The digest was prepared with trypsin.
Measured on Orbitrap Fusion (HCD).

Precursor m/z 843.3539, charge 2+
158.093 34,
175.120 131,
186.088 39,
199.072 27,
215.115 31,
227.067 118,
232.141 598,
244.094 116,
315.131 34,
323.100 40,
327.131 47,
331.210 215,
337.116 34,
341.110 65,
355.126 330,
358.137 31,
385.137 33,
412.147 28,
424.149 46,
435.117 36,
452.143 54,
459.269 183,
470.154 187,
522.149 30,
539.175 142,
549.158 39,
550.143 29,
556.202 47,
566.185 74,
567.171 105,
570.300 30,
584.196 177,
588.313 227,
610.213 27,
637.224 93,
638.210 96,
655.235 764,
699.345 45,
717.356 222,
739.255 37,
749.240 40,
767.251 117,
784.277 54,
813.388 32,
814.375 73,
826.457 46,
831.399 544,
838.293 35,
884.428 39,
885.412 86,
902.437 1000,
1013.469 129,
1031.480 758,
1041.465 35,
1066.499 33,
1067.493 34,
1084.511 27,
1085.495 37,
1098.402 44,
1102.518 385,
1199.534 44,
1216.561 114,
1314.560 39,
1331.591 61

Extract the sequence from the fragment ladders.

Neutral mass 1684.693 Da (precursor m/z 843.3539, 2+).

y series from the C-terminal end, starting value H2O + H+ (19.018):
y1 175.120: +156.102 = R
y2 232.141: +57.021 = G
y3 331.210: +99.069 = V
y4 459.269: +128.059 = Q
y5 588.313: +129.044 = E
y6 717.356: +129.043 = E
y7 831.399: +114.043 = N
y8 902.437: +71.038 = A
y9 1031.480: +129.043 = E
y10 1102.518: +71.038 = A
y11 1216.561: +114.043 = N
y12 1331.591: +115.030 = D
From the final y ion to the whole peptide (MH+): 354.11 = a stretch of undetermined residues

Series: b; read from: N-terminus; start: a proton (1.007):
b ion 227.067: +226.060 = a stretch of undetermined residues
b ion 355.126: +128.059 = Q
b ion 470.154: +115.028 = D
b ion 584.196: +114.042 = N
b ion 655.235: +71.039 = A
b ion 784.277: +129.042 = E
b ion 1098.402: +314.125 = possibly Q + W (order not shown)

From these steps alone: (226.060 Da)QDNAEANEEQVGR.

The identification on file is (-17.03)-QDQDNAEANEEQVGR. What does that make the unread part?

226.060 = (-17.03)-QD (calculated 226.059)
The peptide's calculated mass is 1684.692 Da.

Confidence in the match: 0.99
Matched peaks:
y1-NH3 158.093
y1 175.120
NA internal 186.088
a2 199.072
y2-NH3 215.115
b2 227.067
y2 232.141
DQ internal 244.094
NAE internal 315.131
a3 327.131
y3 331.210
b3-H2O 337.116
b3 355.126
QDN internal 358.137
b4-H2O 452.143
y4 459.269
b4 470.154
a5 556.202
b5-H2O 566.185
b5-NH3 567.171
y5-H2O 570.300
b5 584.196
y5 588.313
b6-H2O 637.224
b6-NH3 638.210
b6 655.235
y6-H2O 699.345
y6 717.356
b7-NH3 767.251
b7 784.277
y7-H2O 813.388
y7-NH3 814.375
y7 831.399
b8-NH3 838.293
y8-H2O 884.428
y8-NH3 885.412
y8 902.437
y9-H2O 1013.469
y9 1031.480
y10-H2O 1084.511
y10-NH3 1085.495
b10 1098.402
y10 1102.518
y11-NH3 1199.534
y11 1216.561
y12-NH3 1314.560
y12 1331.591